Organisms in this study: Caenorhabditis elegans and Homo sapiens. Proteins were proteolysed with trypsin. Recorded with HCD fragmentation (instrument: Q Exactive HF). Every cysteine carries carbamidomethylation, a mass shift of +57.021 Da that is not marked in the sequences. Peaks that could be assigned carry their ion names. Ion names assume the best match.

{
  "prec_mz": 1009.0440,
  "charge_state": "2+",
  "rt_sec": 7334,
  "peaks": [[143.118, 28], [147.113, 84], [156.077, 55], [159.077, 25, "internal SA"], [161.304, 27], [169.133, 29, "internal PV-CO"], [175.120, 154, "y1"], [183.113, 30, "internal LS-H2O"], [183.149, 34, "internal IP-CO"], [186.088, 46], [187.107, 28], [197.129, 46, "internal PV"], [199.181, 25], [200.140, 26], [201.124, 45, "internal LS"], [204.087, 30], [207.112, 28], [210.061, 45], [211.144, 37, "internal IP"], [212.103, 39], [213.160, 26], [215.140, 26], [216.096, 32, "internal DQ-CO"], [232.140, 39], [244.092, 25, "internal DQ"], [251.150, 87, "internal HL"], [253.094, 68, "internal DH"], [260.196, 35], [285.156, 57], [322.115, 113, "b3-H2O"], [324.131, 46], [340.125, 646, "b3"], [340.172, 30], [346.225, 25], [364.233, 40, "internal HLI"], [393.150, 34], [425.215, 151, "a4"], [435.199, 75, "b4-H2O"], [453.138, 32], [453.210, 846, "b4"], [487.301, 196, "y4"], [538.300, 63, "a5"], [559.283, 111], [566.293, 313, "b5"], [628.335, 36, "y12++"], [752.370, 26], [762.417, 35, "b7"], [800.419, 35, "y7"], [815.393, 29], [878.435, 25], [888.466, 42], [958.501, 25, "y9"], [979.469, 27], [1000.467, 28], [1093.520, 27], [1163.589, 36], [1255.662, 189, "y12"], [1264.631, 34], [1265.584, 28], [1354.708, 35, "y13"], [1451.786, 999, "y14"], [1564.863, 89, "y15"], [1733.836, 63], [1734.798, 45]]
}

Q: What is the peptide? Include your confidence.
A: SDHLIPVPLSSAPTDQAIR, 99%

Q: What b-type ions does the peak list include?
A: b3, b4, b5 and b7.

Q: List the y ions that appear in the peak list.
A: y1, y4, y7, y9, y12, y13, y14 and y15.